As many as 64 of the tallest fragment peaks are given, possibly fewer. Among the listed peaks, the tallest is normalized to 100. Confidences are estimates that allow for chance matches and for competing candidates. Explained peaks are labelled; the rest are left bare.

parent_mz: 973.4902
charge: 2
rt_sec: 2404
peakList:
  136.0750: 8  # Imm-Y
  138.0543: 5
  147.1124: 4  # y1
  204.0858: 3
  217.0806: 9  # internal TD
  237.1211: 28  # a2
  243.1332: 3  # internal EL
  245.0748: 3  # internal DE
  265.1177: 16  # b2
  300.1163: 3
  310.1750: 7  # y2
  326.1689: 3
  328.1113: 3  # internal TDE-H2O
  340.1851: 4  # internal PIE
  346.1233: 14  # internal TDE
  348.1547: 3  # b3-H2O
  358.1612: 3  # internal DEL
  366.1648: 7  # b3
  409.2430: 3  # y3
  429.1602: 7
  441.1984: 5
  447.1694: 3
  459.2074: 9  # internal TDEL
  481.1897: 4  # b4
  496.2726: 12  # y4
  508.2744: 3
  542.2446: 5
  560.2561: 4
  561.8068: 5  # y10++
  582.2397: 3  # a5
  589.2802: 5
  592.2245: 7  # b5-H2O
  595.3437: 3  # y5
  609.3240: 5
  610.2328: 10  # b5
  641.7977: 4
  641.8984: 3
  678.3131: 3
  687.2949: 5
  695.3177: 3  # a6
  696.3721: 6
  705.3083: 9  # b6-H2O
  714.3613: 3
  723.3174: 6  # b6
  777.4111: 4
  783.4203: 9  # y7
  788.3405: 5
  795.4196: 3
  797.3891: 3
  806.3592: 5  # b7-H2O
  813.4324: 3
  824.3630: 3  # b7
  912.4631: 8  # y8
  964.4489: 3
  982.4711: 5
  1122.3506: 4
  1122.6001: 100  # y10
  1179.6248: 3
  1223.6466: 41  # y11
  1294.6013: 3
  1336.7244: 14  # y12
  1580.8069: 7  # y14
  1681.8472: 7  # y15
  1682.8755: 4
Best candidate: TYTDELTPIESTVSVYK, confident, 99%
PTMs: none
Molecular formula: C87H136N18O32
Theoretical neutral mass: 1944.9568 Da
Intensity explained: 77%
Bonds covered: 13 of 16
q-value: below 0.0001
Order taken from the database: T1-Y2, P8-I9, S11-T12

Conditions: The sample was sourced from Canis lupus lupus. Sample conditions: material: periodontal ligament stem cells. Digestion protease: trypsin. Instrument = Q Exactive.